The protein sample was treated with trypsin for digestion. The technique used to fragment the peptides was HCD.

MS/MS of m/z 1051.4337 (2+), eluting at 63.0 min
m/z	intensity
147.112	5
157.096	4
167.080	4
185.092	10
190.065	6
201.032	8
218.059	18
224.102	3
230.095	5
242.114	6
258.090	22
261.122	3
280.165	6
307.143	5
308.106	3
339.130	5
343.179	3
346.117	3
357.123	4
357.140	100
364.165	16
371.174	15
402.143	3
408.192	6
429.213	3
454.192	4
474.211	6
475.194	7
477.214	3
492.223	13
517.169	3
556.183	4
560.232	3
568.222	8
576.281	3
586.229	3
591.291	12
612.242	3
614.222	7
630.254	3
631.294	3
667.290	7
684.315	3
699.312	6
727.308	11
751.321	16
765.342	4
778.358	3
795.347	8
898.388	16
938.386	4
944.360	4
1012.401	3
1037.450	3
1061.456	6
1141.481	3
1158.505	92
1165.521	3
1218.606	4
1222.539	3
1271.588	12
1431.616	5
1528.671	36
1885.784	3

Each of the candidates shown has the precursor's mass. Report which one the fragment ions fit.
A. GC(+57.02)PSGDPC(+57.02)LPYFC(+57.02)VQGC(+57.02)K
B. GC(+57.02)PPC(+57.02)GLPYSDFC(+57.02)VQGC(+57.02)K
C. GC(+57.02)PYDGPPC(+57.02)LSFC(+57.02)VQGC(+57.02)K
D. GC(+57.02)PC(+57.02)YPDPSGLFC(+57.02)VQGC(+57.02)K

Choice A (GC(+57.02)PSGDPC(+57.02)LPYFC(+57.02)VQGC(+57.02)K).

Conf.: 99%
Annotated peaks:
- y1, 147.112
- PS-CO internal, 157.096
- PS-H2O internal, 167.080
- PS internal, 185.092
- a2, 190.065
- b2, 218.059
- PSG-H2O internal, 224.102
- C(+57.02)P-CO internal, 230.095
- PSG internal, 242.114
- C(+57.02)P internal, 258.090
- PY internal, 261.122
- y2, 307.143
- FC(+57.02) internal, 308.106
- QGC(+57.02) internal, 346.117
- PSGD internal, 357.140
- y3, 364.165
- PC(+57.02)L internal, 371.174
- b4, 402.143
- PYF internal, 408.192
- PSGDP internal, 454.192
- y4-H2O, 474.211
- y4-NH3, 475.194
- y4, 492.223
- b6-H2O, 556.183
- PYFC(+57.02) internal, 568.222
- y5, 591.291
- PSGDPC(+57.02) internal, 614.222
- PC(+57.02)LPY internal, 631.294
- PYFC(+57.02)V internal, 667.290
- y6, 751.321
- PC(+57.02)LPYF internal, 778.358
- PYFC(+57.02)VQ internal, 795.347
- y7, 898.388
- b9, 944.360
- y8, 1061.456
- y9-NH3, 1141.481
- y9, 1158.505
- y10, 1271.588
- y11, 1431.616
- y12, 1528.671